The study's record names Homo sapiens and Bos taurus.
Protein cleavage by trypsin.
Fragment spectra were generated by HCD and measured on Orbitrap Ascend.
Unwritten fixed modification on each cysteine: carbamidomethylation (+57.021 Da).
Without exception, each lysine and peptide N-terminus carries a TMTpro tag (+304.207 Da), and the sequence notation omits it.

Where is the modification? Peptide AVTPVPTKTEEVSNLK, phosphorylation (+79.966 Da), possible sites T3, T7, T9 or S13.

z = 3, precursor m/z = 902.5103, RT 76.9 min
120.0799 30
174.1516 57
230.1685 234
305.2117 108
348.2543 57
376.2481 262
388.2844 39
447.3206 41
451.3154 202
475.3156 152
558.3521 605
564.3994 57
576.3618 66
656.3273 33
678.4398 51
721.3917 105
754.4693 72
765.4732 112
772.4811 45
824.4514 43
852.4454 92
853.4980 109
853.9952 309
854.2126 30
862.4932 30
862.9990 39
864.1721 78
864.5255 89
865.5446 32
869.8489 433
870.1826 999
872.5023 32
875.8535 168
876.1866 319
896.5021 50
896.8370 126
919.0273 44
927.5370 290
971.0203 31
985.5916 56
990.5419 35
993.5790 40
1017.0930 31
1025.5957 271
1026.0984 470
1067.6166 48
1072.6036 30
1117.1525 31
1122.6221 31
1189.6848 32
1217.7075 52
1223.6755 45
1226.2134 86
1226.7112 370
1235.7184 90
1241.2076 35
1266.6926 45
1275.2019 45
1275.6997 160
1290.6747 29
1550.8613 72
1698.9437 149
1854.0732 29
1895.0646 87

Looking at b(5) at 852.4454, y(11)^2 at 927.5370 and y(13)^2 at 1025.5957, the match is with T3, not with T7. Ion evidence (b(5) at 852.4454, y(11)^2 at 927.5370 and y(13)^2 at 1025.5957) fits T3, not T9. Looking at y(4) at 765.4732, y(11)^2 at 927.5370 and y(13)^2 at 1025.5957, the match is with T3, not with S13. AVT(ph)PVPTKTEEVSNLK, modified at T3.

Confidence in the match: almost certain
Marked peaks: 451.3154 (y(1)) | 564.3994 (y(2)) | 678.4398 (y(3)) | 765.4732 (y(4)) | 993.5790 (y(6)) | 1122.6221 (y(7)) | 1223.6755 (y(8)) | 1854.0732 (y(11)) | 927.5370 (y(11)^2) | 1025.5957 (y(13)^2) | 376.2481 (b(1)) | 475.3156 (b(2)) | 656.3273 (b(3)) | 852.4454 (b(5)) | 971.0203 (b(12)^2) | 919.0273 (y(11)-17^2) | 558.3521 (b(3)-98) | 754.4693 (b(5)-98) | 872.5023 (b(11)-98^2) | 348.2543 (a(1)) | 447.3206 (a(2)) | 824.4514 (a(5)) | 869.8489 (p-98^3) | 896.5021 (p-18^3) | 896.8370 (p-17^3) | 305.2117 (whole tag) | 870.1826 (p-98^3 iso1) | 1026.0984 (y(13)^2 iso1)